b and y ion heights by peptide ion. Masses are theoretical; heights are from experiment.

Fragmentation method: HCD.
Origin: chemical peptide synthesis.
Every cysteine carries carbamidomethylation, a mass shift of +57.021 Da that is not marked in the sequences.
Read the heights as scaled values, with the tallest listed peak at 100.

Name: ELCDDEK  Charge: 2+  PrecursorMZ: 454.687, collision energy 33
<peaks>
1. 147.113   100 [y1+]
2. 243.134   24 [b2+]
3. 390.166   30 [y6++]
4. 403.165   12 [b3+]
</peaks>

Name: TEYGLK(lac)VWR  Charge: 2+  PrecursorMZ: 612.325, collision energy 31
<peaks>
1. 175.119   56 [y1+]
2. 231.098   100 [b2+]
3. 330.695   8 [y4++]
4. 361.198   24 [y2+]
5. 387.237   7 [y5++]
6. 451.182   6 [b4+]
7. 460.267   21 [y3+]
8. 497.279   20 [y7++]
9. 660.383   37 [y4+]
10. 773.467   14 [y5+]
11. 830.488   85 [y6+]
12. 993.552   97 [y7+]
13. 1122.594   1 [y8+]
</peaks>

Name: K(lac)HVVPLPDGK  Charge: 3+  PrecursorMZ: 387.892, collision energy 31
<peaks>
1. 147.113   15 [y1+]
2. 204.134   42 [y2+]
3. 208.611   17 [y4++]
4. 219.129   2 [b3++]
5. 268.663   5 [b4++]
6. 313.679   4 [y6++]
7. 317.190   8 [b5++]
8. 319.161   14 [y3+]
9. 338.182   28 [b2+]
10. 363.213   1 [y7++]
11. 416.214   100 [y4+]
12. 437.251   33 [b3+]
13. 529.298   6 [y5+]
14. 536.319   84 [b4+]
15. 626.351   14 [y6+]
16. 633.372   13 [b5+]
17. 746.456   4 [b6+]
</peaks>

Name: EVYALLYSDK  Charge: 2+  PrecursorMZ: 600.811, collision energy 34
<peaks>
1. 147.113   44 [y1+]
2. 229.118   52 [b2+]
3. 262.140   34 [y2+]
4. 349.172   81 [y3+]
5. 392.182   9 [b3+]
6. 463.219   5 [b4+]
7. 512.235   100 [y4+]
8. 625.319   100 [y5+]
9. 738.403   97 [y6+]
10. 809.440   85 [y7+]
11. 972.504   94 [y8+]
</peaks>

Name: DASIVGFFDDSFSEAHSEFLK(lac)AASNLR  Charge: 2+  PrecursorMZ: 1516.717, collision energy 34
<peaks>
1. 175.119   35 [y1+]
2. 187.071   26 [b2+]
3. 274.103   100 [b3+]
4. 288.203   11 [y2+]
5. 387.187   31 [b4+]
6. 402.246   13 [y3+]
7. 486.256   8 [b5+]
8. 489.278   40 [y4+]
9. 543.277   8 [b6+]
10. 560.315   60 [y5+]
11. 631.352   93 [y6+]
12. 831.468   60 [y7+]
13. 944.552   35 [y8+]
14. 1041.000   11 [y18++]
15. 1091.621   40 [y9+]
16. 1172.048   9 [y20++]
17. 1220.663   33 [y10+]
18. 1237.063   11 [b22++]
19. 1307.695   78 [y11+]
20. 1323.627   7 [y23++]
21. 1444.754   64 [y12+]
22. 1515.791   38 [y13+]
23. 1644.834   16 [y14+]
24. 1731.866   19 [y15+]
25. 1965.966   9 [y17+]
</peaks>

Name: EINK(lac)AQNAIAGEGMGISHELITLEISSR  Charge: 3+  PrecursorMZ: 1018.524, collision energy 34
<peaks>
1. 175.119   45 [y1+]
2. 243.134   40 [b2+]
3. 262.151   11 [y2+]
4. 349.183   32 [y3+]
5. 357.177   24 [b3+]
6. 462.267   34 [y4+]
7. 557.293   29 [b4+]
8. 591.310   31 [y5+]
9. 628.330   20 [b5+]
10. 649.359   14 [y11++]
11. 704.394   38 [y6+]
12. 777.928   16 [y14++]
13. 805.441   97 [y7+]
14. 843.448   10 [y15++]
15. 871.959   20 [y16++]
16. 918.525   45 [y8+]
17. 941.469   10 [b8+]
18. 964.991   48 [y18++]
19. 1000.510   100 [y19++]
20. 1031.609   52 [y9+]
21. 1057.052   31 [y20++]
22. 1092.570   25 [y21++]
23. 1149.592   39 [y22++]
24. 1160.652   54 [y10+]
25. 1213.621   14 [y23++]
26. 1249.139   31 [y24++]
27. 1297.711   34 [y11+]
28. 1384.743   88 [y12+]
29. 1396.710   12 [b26++]
30. 1554.849   34 [y14+]
31. 1742.911   38 [y16+]
32. 1928.975   24 [y18+]
</peaks>